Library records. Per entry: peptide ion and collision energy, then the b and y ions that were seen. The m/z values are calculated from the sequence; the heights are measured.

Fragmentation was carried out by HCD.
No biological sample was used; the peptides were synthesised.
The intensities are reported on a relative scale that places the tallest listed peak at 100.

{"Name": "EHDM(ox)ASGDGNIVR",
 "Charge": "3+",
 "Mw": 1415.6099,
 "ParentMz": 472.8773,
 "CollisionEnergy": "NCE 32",
 "moz": [175.119,251.161,265.089,267.109,274.187,300.608,344.124,382.136,387.271,501.314,529.171,558.336,572.222,600.208,673.363,687.240,730.384,744.262,817.416,859.289,916.310,1030.353],
 "y": [50,2,16,20,84,3,10,29,63,35,47,100,11,39,39,7,92,3,17,3,6,6],
 "ann": ["y1","y4^2+","b4^2+","b2","y2","b5^2+","b6^2+","b3","y3","y4","b4","y5","b11^2+","b5","y6","b6","y7","b7","y8","b8","b9","b10"]}

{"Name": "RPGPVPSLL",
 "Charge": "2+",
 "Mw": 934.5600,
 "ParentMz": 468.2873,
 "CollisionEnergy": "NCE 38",
 "moz": [132.102,204.621,245.186,254.161,302.682,311.183,332.218,408.235,429.271,507.304,604.357,691.389,804.473],
 "y": [50,5,17,17,3,11,2,5,6,100,3,90,19],
 "ann": ["y1","b4^2+","y2","b2","b6^2+","b3","y3","b4","y4","b5","b6","b7","b8"]}

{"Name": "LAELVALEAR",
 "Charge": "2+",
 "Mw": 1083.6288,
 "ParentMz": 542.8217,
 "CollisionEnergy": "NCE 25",
 "moz": [175.119,185.128,246.156,314.171,329.698,375.199,386.240,427.255,450.761,486.280,488.283,526.324,559.320,597.361,658.388,710.445,771.472,839.487,900.515,971.552],
 "y": [2,39,10,51,2,18,1,30,5,1,29,17,100,8,80,3,41,1,50,17],
 "ann": ["y1","b2","y2","b3","y6^2+","y3","y7^2+","b4","y8^2+","y9^2+","y4","b5","y5","b6","y6","b7","y7","b8","y8","y9"]}

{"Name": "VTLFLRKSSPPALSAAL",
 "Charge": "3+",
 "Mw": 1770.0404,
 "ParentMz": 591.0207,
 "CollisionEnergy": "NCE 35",
 "moz": [132.102,201.123,203.139,274.176,314.207,461.276,565.340,574.360,613.866,642.382,649.385,705.927,730.461,749.443,784.962,785.969,820.480,858.556,945.588,1032.620,1129.673,1297.763],
 "y": [100,29,54,1,6,5,4,2,2,1,39,21,8,23,19,6,6,1,3,8,2,3],
 "ann": ["y1","b2","y2","y3","b3","b4","b10^2+","b5","b11^2+","y7","b12^2+","b13^2+","b6","b14^2+","b15^2+","y15^2+","b16^2+","b7","b8","b9","b10","b12"]}

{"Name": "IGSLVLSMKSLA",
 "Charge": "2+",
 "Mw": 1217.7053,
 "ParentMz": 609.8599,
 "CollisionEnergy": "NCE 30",
 "moz": [171.113,203.139,258.145,290.171,371.229,418.266,465.278,470.297,508.794,549.307,636.339,749.423,801.454,848.491,929.549,961.575,1016.581,1048.607,1105.629],
 "y": [100,6,39,3,21,18,6,27,1,12,72,46,2,21,29,3,9,8,32],
 "ann": ["b2","y2","b3","y3","b4","y4","b9^2+","b5","b10^2+","y5","y6","y7","b8","y8","b9","y9","b10","y10","y11"]}

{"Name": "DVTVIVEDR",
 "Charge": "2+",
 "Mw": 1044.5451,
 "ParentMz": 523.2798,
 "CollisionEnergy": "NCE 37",
 "moz": [175.119,215.103,290.146,316.150,415.219,419.188,518.257,631.341,730.409,831.457],
 "y": [40,35,29,23,3,16,50,100,31,46],
 "ann": ["y1","b2","y2","b3","b4","y3","y4","y5","y6","y7"]}

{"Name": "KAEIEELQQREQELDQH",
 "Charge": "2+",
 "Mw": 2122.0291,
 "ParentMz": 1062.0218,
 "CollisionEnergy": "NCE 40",
 "moz": [156.077,200.139,284.135,329.182,399.162,442.266,512.246,571.309,613.330,641.289,700.351,741.881,806.402,813.435,920.458,941.494,1054.491,1069.552,1182.550,1225.654,1310.608,1354.696,1423.692],
 "y": [100,10,6,21,10,7,4,5,1,2,7,1,2,4,4,2,3,2,2,1,2,1,2],
 "ann": ["y1","b2","y2","b3","y3","b4","y4","b5","b10^2+","y5","b6","b12^2+","b13^2+","b7","b15^2+","b8","y8","b9","y9","b10","y10","b11","y11"]}

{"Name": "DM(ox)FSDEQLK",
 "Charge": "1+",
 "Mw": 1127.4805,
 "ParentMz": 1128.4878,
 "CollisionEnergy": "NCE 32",
 "moz": [263.070,388.255,410.138,517.298,632.325,719.357,741.240,866.425,869.298,982.382,1013.461],
 "y": [20,44,35,100,23,39,45,48,75,53,63],
 "ann": ["b2","y3","b3","y4","y5","y6","b6","y7","b7","b8","y8"]}

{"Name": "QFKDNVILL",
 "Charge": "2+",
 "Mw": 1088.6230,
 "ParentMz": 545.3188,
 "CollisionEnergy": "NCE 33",
 "moz": [132.102,245.186,276.134,317.153,358.270,366.687,404.229,423.229,519.256,633.299,732.367,814.503,845.452,958.536,961.572],
 "y": [25,98,5,2,1,14,2,4,4,16,100,4,42,3,1],
 "ann": ["y1","y2","b2","b5^2+","y3","b6^2+","b3","b7^2+","b4","b5","b6","y7","b7","b8","y8"]}

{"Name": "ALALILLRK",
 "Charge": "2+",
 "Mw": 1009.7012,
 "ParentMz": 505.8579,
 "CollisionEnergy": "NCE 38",
 "moz": [147.113,185.128,256.166,303.214,321.737,369.250,378.279,413.797,416.298,482.334,529.382,642.466,755.550,826.587],
 "y": [18,100,72,7,6,11,4,7,19,4,71,93,54,96],
 "ann": ["y1","b2","b3","y2","y5^2+","b4","y6^2+","y7^2+","y3","b5","y4","y5","y6","y7"]}

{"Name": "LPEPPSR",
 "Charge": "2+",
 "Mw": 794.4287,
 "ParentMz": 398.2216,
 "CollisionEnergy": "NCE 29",
 "moz": [175.119,211.144,228.632,262.151,340.187,341.680,359.204,456.257,585.299,682.352],
 "y": [2,7,25,2,3,37,8,100,17,15],
 "ann": ["y1","b2","y4^2+","y2","b3","y6^2+","y3","y4","y5","y6"]}

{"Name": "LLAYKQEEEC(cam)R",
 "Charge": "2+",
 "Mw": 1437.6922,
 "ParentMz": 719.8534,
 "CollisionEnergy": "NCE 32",
 "moz": [175.119,227.175,298.213,335.150,461.276,464.192,489.719,571.251,589.371,593.235,606.769,663.311,717.429,722.277,846.472,850.336,975.515,978.431,1104.557,1141.494,1212.531,1325.615],
 "y": [8,82,64,30,5,15,41,40,3,23,66,37,7,44,3,100,2,67,2,39,54,3],
 "ann": ["y1","b2","b3","y2","b4","y3","y7^2+","y8^2+","b5","y4","y9^2+","y10^2+","b6","y5","b7","y6","b8","y7","b9","y8","y9","y10"]}

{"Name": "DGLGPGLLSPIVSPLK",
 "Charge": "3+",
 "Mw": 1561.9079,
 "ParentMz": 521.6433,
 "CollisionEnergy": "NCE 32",
 "moz": [147.113,173.056,260.197,286.140,343.161,377.247,420.763,444.282,497.235,543.350,610.320,610.884,656.434,723.404,753.487,840.519,953.603],
 "y": [44,15,11,26,11,100,23,22,15,25,29,14,20,12,72,49,28],
 "ann": ["y1","b2","y2","b3","b4","y7^2+","y8^2+","y4","b6","y5","b7","y12^2+","y6","b8","y7","y8","y9"]}

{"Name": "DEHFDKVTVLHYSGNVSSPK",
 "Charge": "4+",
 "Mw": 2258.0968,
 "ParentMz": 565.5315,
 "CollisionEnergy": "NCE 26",
 "moz": [147.113,244.166,245.077,258.114,382.136,386.667,418.230,436.201,441.223,469.733,495.577,496.600,524.588,536.259,538.262,539.298,581.609,594.804,626.663,644.231,644.338,661.330,672.350,688.362,694.862,744.396,772.326,775.394,871.910,938.458],
 "y": [21,24,6,3,18,3,26,29,15,15,6,15,24,6,21,9,6,21,6,15,35,56,41,26,100,21,24,50,29,21],
 "ann": ["y1","y2","b2","b6^3+","b3","b6^2+","y4","b7^2+","b11^3+","y9^2+","b12^3+","y14^3+","b13^3+","b9^2+","y10^2+","y15^3+","b15^3+","y11^2+","y17^3+","b5","y12^2+","b11^2+","y18^3+","y7","y13^2+","y14^2+","b6","y8","b15^2+","y9"]}